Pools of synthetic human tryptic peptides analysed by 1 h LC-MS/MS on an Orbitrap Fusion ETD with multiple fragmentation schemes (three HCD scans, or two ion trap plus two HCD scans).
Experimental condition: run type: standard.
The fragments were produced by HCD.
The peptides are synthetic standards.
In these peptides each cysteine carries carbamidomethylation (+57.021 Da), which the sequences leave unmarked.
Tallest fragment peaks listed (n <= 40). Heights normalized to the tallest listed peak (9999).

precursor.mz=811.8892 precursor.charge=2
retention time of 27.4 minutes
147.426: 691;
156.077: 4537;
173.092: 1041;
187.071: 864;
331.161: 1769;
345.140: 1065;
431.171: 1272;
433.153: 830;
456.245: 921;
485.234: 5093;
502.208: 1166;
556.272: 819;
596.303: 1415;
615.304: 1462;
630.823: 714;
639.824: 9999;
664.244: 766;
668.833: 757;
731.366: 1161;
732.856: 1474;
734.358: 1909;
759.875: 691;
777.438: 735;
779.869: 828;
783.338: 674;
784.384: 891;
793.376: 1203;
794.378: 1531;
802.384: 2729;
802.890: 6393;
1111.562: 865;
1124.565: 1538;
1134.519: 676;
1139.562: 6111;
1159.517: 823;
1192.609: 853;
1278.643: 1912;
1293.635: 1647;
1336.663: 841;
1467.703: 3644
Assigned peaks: {"156.077": "y1 +H", "431.171": "y4 +SGM", "502.208": "y5 +A", "1124.565": "y10", "1278.643": "y12 +PG", "639.824": "y12++", "732.856": "y14++ +GE", "345.140": "b4", "1192.609": "b12", "1336.663": "b14 +SG", "668.833": "b14++", "1467.703": "b15 +M", "734.358": "b15++", "630.823": "y12-H2O++", "802.890": "prec-H2O++", "187.071": "internal-GE"}
Call: GTGEPGPKFHLASGMH
Certainty: 0.99
Calculated mass: 1621.7671 Da
Precursor mass error: -2.0 ppm
Precursor neutral mass: 1621.764 Da
Stretches of unproven order: G1-T2, G3-E4, P5-G6, P7-L11, S13-G14